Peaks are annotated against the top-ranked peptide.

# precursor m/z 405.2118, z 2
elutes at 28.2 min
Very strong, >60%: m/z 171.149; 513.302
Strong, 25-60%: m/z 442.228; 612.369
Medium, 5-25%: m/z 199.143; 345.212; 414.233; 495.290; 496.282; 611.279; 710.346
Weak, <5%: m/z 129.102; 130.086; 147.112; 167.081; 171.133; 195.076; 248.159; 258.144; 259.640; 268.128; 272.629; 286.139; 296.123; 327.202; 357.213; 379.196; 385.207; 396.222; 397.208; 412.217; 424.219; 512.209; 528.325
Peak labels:
y1-H2O	129.102
y1-NH3	130.086
y1	147.112
a2	171.149
b2	199.143
y2	248.159
y3-H2O	327.202
y3	345.212
y4-H3PO4	414.233
y4	512.209
y5-H3PO4	513.302
y5	611.279
y6-H3PO4	612.369
y6	710.346
Assignment: VVVS(+79.97)PTK, 99%
Theoretical neutral mass: 808.4096 Da
Precursor mass error: -0.6 ppm
Explained intensity: 78%
Bonds covered: 6 of 6
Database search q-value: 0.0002
Species: Homo sapiens
Observed mass: 808.409 Da
Residues whose order the peaks leave open: none

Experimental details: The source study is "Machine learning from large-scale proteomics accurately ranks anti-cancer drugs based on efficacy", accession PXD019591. The biological source of the sample is Homo sapiens. Sample details: material: cancer cell line. Proteins were proteolysed with trypsin. Instrument used: Q Exactive Plus. Fragmentation used: HCD.